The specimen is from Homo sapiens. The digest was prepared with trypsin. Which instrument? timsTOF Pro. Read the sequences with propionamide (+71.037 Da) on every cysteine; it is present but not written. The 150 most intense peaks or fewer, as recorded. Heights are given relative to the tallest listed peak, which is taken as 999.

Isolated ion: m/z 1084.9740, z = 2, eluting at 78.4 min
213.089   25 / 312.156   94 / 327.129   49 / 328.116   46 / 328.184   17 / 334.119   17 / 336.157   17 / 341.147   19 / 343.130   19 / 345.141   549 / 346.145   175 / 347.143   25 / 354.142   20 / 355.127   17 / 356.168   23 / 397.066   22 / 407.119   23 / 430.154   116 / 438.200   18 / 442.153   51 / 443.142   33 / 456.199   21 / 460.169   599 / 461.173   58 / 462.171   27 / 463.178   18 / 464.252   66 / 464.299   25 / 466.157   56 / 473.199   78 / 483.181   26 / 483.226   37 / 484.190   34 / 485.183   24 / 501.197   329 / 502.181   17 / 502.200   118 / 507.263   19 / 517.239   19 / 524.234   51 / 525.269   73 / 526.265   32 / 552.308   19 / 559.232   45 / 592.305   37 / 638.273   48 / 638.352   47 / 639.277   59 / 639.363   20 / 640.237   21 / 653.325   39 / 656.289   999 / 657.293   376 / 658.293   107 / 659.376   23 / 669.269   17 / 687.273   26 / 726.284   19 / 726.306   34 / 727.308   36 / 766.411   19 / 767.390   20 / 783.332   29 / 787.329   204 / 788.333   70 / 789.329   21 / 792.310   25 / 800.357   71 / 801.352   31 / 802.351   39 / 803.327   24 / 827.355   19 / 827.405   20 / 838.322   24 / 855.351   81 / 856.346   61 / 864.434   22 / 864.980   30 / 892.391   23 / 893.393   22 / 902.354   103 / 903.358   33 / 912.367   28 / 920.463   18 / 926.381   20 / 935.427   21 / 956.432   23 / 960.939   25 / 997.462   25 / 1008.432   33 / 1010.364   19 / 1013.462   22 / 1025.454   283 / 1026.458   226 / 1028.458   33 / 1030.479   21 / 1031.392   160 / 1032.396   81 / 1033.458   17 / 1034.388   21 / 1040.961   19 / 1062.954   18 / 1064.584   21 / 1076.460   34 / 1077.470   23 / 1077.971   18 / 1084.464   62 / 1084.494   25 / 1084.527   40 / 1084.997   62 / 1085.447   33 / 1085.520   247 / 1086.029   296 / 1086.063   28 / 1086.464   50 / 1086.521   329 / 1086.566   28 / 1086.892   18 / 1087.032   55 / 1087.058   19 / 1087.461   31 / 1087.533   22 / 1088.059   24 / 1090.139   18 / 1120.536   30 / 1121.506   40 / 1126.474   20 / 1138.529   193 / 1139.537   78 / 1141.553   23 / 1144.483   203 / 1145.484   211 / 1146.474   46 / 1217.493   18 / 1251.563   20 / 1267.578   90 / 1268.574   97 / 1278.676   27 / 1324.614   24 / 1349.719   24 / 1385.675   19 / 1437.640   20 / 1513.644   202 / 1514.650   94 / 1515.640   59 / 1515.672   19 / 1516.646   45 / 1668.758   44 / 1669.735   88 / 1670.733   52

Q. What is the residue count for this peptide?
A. Its length is 20 residues.

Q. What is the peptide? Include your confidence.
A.
1. NEEGAPQEGILEDMPVDPDN 0.99

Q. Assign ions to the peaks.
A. 345.141 y3, 460.169 y4, 559.232 y5, 656.289 y6, 787.329 y7, 902.354 y8, 1031.392 y9, 1144.483 y10, 1668.758 y15, 430.154 b4, 501.197 b5, 726.306 b7, 855.351 b8, 912.367 b9, 1025.454 b10, 1138.529 b11, 1267.578 b12, 1513.644 b14, 327.129 y3-H2O, 328.116 y3-NH3, 442.153 y4-H2O, 443.142 y4-NH3, 638.273 y6-H2O, 1126.474 y10-H2O, 355.127 b3-H2O, 483.181 b5-H2O, 838.322 b8-NH3, 1008.432 b10-NH3, 1120.536 b11-H2O, 1121.506 b11-NH3, 473.199 a5, 827.355 a8, 997.462 a10, 1076.460 p-NH3²⁺, 213.089 DP internal, 312.156 PVD internal, 524.234 PVDPD internal, 525.269 PQEGI internal, 638.352 PQEGIL internal, 346.145 y3 M+1, 461.173 y4 M+1, 502.200 b5 M+1, 657.293 y6 M+1, 658.293 y6 M+2, 788.333 y7 M+1, 903.358 y8 M+1, 1026.458 b10 M+1, 1032.396 y9 M+1, 1139.537 b11 M+1, 1145.484 y10 M+1, 1268.574 b12 M+1, 1514.650 b14 M+1, 1515.640 b14 M+2, 1516.646 b14 M+3

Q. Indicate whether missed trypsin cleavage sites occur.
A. It has none.